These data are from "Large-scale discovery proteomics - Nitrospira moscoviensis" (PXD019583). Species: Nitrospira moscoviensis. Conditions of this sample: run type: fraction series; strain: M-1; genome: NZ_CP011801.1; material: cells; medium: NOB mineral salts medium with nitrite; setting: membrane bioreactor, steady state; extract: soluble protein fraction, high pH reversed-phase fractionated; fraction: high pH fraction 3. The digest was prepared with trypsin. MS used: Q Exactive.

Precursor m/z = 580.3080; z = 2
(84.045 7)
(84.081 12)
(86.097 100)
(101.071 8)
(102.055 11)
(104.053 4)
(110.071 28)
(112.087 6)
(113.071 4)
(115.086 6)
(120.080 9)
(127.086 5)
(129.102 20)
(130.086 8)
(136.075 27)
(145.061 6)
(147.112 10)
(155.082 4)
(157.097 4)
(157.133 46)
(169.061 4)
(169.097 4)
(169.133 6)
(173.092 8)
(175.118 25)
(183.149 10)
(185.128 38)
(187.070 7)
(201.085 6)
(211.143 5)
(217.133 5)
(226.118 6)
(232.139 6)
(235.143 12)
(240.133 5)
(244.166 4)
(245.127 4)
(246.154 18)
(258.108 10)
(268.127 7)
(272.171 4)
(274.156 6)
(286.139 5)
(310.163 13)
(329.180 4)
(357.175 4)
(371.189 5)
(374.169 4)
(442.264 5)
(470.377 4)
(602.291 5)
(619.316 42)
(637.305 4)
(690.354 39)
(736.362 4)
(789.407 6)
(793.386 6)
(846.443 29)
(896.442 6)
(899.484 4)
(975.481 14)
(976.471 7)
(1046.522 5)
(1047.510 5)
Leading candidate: LAEGVAPFEAR (99%)
Mods: none
Chemical formula: C52H82N14O16
Precursor error: -1.6 ppm
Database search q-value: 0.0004
Source protein: Thiamine pyrophosphate enzyme, central domain family (NITMOv2_4047, A0A0K2GHN4)
Residues: 324-334
Precursor neutral mass: 1158.601 Da
Ions assigned:
* 84.05 = imm(E-H2O)
* 86.10 = imm(L/I)
* 102.06 = imm(E)
* 112.09 = imm(R-NH3)
* 120.08 = imm(F)
* 129.10 = int(GV-CO)
* 157.10 = int(GV)
* 157.13 = a2
* 169.06 = int(EG-H2O)
* 169.10 = int(AP)
* 173.09 = int(AE-CO)
* 175.12 = y1
* 185.13 = b2
* 187.07 = int(EG)
* 201.09 = int(AE)
* 217.13 = int(PF-CO)
* 245.13 = int(PF)
* 246.15 = y2
* 258.11 = int(AEG)
* 268.13 = int(EGV-H2O)
* 286.14 = int(EGV)
* 310.16 = y5(2+)
* 357.18 = int(AEGV)
* 371.19 = b4
* 374.17 = int(PFE)
* 602.29 = y5-NH3
* 619.32 = y5
* 690.35 = y6
* 846.44 = y8
* 896.44 = b9-H2O
* 975.48 = y9
* 1046.52 = y10